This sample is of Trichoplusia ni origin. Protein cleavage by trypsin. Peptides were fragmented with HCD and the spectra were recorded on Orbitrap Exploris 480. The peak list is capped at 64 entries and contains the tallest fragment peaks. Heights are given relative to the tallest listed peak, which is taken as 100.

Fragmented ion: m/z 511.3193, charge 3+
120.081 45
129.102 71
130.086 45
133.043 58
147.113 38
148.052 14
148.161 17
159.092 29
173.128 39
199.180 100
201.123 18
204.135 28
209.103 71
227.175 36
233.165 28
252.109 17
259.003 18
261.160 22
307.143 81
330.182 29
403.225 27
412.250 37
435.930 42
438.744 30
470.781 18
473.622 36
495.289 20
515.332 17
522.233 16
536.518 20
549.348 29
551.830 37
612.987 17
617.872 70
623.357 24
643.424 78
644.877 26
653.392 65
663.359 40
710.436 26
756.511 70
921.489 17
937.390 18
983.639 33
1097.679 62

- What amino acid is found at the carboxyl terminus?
  Lysine, written K.

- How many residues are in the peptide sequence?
  The peptide is 14 residues long.

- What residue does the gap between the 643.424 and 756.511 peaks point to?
  Measured gap 113.087 versus residue mass 113.084: a match to leucine or isoleucine (L/I).

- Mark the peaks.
  129.102 is y1-H2O+; 130.086 is y1-NH3+; 147.113 is y1+; 199.180 is a2+; 204.135 is y2+; 209.103 is int(AH); 227.175 is b2+; 252.109 is int(HN); 412.250 is y11+++; 435.930 is y12+++; 473.622 is y13+++; 549.348 is y10++; 551.830 is b10++; 617.872 is y11++; 643.424 is y6+; 644.877 is y12-NH3++; 653.392 is y12++; 663.359 is b6+; 756.511 is y7+; 983.639 is y9+; 1097.679 is y10+

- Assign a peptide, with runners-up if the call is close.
  ILAHNNLIGRIIGK (confident, 99%)